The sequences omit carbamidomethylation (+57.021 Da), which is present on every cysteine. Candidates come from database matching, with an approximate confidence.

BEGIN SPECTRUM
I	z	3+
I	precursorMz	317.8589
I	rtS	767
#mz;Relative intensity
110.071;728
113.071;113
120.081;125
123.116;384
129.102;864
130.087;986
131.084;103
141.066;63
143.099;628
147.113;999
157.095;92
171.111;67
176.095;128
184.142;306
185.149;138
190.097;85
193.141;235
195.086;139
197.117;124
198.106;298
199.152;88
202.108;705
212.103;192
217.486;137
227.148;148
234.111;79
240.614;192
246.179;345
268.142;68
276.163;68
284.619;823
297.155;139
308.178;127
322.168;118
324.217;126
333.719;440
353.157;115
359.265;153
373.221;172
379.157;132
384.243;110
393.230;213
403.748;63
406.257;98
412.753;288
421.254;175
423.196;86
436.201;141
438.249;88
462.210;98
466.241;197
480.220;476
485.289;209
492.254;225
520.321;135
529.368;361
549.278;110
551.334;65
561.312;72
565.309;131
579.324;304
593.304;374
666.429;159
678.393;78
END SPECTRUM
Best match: DVQHLLVK
Assignment confidence: very likely
Close rivals: nothing close
Molecular formula: C43H74N12O12
Intensity explained: 36%
Bond coverage: 4 of 7
Annotated peaks: 147.113 -> y1 +K | 246.179 -> y2 +V | 359.265 -> y3 +L | 480.220 -> b4 | 240.614 -> b4²⁺ | 593.304 -> b5 +L | 297.155 -> b5²⁺ | 129.102 -> y1-H2O | 130.087 -> y1-NH3 | 462.210 -> b4-H2O | 565.309 -> a5 | 110.071 -> Imm-H

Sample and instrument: Derived from Homo sapiens. Digest: trypsin. Note that the instrument was Orbitrap Exploris 480.